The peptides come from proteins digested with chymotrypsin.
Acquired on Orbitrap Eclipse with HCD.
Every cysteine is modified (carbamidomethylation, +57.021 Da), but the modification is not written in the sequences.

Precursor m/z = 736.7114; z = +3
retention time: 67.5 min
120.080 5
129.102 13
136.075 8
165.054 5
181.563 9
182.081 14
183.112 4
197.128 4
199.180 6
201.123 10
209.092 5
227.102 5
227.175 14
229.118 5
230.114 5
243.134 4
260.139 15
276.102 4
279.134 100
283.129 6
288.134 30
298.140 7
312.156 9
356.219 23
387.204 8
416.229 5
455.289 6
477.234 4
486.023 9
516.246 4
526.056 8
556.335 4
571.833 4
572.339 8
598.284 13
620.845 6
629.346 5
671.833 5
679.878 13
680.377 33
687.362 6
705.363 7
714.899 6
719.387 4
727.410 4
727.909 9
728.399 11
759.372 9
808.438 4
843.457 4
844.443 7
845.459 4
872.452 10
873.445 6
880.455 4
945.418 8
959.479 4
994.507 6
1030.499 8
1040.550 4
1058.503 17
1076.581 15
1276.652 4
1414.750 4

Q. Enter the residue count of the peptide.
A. The peptide is 19 residues long.

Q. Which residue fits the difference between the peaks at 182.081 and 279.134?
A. Delta = 97.053; match: proline (P) (residue mass 97.053).

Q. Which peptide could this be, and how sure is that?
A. TWVEKDISGKTQIQSVEPY
Reliability: 0.99

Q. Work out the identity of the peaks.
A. y2 = 279.134, b2 = 288.134, a2 = 260.139, y1 = 182.081, b7 = 872.452, b6 = 759.372, immonium Y = 136.075, b3 = 387.204, b12++ = 687.362, b4 = 516.246, b8 = 959.479

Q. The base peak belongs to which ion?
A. Assignment for m/z 279.134: y2, i.e. the last 2 residues (PY), charge 1+.

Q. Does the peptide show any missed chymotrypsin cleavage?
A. Uncut after W2; total 1.

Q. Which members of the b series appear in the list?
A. b2, b3, b4, b6, b7, b8 and b12.